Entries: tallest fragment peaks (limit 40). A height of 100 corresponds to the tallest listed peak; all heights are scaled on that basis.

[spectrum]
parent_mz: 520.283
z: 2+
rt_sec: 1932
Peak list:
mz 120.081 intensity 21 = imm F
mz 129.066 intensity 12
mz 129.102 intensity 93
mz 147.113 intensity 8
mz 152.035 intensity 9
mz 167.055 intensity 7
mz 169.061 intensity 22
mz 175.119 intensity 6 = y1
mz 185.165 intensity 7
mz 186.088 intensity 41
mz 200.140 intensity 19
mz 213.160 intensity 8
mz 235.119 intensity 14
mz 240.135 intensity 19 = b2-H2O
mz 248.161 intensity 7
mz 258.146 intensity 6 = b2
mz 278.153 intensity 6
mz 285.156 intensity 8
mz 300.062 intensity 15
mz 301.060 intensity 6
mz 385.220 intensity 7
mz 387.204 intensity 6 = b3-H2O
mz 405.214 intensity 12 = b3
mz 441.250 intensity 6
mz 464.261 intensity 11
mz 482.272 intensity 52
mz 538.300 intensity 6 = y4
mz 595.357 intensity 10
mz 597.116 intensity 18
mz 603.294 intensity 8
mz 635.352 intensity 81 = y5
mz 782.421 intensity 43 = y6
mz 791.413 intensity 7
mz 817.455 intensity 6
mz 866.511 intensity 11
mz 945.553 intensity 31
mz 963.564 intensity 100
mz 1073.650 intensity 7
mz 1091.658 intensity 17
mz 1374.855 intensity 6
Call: EKFPYTVR, probability 99%
PTMs: none
Chemical formula: C49H74N12O13
Theoretical neutral mass: 1038.5498 Da
Intensity explained: 26%
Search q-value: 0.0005
Neutral mass: 1038.551 Da
Order not shown by the fragments: E1-K2, Y5-V7
Another precursor seems to contribute: GQVLAKPGTILPHTK/3 at m/z 520.65, with y1 147.113, b2 186.088, y2 248.161, b3 285.156, y3 385.220, y4 482.272, y5 595.357, y8 866.511, y9 963.564, y10 1091.658, y13 1374.855

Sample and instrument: Recorded for this sample: organism: Treponema phagedenis; material: cell pellet. Proteins were proteolysed with trypsin. MS/MS acquired on Q Exactive.